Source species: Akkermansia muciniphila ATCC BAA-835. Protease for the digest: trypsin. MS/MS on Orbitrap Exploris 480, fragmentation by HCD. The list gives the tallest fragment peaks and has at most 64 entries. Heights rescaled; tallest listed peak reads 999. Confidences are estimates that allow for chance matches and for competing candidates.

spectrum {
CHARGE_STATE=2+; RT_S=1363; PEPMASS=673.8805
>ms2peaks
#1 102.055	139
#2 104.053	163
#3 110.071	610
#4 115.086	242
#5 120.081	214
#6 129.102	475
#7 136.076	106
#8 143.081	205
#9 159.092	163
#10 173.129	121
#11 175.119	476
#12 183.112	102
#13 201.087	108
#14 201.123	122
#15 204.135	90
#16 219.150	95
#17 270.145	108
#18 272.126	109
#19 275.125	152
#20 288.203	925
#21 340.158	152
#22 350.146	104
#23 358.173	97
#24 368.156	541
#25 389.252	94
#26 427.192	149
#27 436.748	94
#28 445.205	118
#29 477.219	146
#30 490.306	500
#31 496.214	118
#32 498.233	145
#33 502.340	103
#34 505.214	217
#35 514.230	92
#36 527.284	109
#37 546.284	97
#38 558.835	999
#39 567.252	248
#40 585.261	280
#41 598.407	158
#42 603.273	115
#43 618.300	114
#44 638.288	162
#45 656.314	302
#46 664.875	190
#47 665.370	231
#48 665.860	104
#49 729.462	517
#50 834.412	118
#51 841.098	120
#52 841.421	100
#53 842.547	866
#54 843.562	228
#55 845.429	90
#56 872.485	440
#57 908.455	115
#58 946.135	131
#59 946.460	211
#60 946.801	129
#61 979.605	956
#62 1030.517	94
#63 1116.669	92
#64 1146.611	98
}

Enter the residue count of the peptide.
Residues: 11.

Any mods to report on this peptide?
Modifications to report: none.

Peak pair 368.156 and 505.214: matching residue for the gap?
Spacing 137.058 -> histidine (H), residue mass 137.059.

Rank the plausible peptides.
TEHHLNLLTIR
Reliability: confident

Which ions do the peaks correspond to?
imm. E 102.055; imm. H 110.071; y1 175.119; internal-HH 275.125; y2 288.203; a3 340.158; b3-H2O 350.146; b3 368.156; y3 389.252; a4 477.219; y8++ 490.306; y4 502.340; b4 505.214; y9++ 558.835; b5 618.300; prec-H2O++ 664.875; prec-NH3++ 665.370; y6 729.462; y7 842.547; b7 845.429; y8 979.605; y9 1116.669